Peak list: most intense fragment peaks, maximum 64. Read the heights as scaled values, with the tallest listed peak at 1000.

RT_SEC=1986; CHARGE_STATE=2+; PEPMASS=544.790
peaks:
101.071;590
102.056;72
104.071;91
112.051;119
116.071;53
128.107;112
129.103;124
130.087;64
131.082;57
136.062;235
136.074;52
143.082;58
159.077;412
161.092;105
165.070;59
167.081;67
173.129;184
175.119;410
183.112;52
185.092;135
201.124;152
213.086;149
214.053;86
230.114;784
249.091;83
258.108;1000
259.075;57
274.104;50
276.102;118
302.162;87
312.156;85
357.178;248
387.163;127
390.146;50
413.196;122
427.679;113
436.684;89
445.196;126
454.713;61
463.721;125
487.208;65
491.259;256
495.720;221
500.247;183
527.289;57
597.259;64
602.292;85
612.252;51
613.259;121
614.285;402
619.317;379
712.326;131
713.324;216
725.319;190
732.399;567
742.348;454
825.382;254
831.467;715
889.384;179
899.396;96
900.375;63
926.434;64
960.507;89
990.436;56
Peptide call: [+57.0215]-AEVLQSTQR - likely, 70% or AE[+57.0215]VLQSTQR - long shot, 15% or something unlisted - long shot, 15%
Organism: Homo sapiens
Measured neutral mass: 1087.565 Da
Fragment assignments, assuming the first: 101.07 is a1, 102.06 is Imm-E, 175.12 is y1, 230.11 is a2, 258.11 is b2, 357.18 is b3, 491.26 is y4, 602.29 is y5-NH3, 619.32 is y5, 732.40 is y6, 831.47 is y7, 960.51 is y8

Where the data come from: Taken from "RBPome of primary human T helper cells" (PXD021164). The origin of the sample is Homo sapiens. Sample details: material: CD4+ T helper cells (TH0 culture); treatment: UV crosslinking; extract: oligo-dT RNA interactome capture eluate, RNase treated. The digestion used trypsin. Fragment spectra were generated by HCD and measured on Q Exactive HF.